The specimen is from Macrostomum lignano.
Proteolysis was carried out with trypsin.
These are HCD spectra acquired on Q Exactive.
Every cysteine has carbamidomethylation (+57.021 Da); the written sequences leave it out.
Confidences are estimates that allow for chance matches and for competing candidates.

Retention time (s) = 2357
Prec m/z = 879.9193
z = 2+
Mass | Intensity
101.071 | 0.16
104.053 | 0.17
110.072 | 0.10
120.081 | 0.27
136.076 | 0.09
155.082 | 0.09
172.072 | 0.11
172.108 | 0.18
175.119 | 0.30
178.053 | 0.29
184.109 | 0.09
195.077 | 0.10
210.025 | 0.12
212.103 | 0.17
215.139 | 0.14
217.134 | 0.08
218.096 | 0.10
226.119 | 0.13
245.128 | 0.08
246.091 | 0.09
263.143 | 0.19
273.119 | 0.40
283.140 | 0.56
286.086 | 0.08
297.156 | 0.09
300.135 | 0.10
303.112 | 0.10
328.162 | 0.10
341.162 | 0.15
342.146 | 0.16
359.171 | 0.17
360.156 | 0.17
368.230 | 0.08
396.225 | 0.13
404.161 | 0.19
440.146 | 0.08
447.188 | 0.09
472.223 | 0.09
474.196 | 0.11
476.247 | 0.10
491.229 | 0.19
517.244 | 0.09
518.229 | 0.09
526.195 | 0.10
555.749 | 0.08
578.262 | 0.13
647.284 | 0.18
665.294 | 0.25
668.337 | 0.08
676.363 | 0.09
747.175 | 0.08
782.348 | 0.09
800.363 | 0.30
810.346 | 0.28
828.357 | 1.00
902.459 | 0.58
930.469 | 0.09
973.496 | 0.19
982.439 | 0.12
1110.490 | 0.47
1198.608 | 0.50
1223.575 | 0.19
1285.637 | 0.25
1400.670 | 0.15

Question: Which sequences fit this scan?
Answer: NPFDSPQAPESLSVDR (prob. 99%)

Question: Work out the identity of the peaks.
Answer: 902.459 -> y8 | 1198.608 -> y11 | 273.119 -> y2-NH3 | 175.119 -> y1 | 120.081 -> Imm-F | 1285.637 -> y12 | 973.496 -> y9 | 360.156 -> internal PFD | 359.171 -> b3 | 212.103 -> b2 | 101.071 -> Imm-Q | 342.146 -> b3-NH3 | 1400.670 -> y13 | 341.162 -> b3-H2O | 474.196 -> b4 | 476.247 -> y4 | 195.077 -> b2-NH3 | 184.109 -> a2 | 297.156 -> internal PQA | 447.188 -> internal PFDS | 676.363 -> y6

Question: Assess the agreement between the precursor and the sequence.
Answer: Referenced to the computed m/z of 879.9183, the error is +1.1 ppm.

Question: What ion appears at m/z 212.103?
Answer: m/z 212.103 is identified as b2, representing the first 2 residues (NP), charge 1+.

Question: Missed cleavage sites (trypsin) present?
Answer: Missed sites: 0.

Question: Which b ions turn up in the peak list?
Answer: b2, b3 and b4.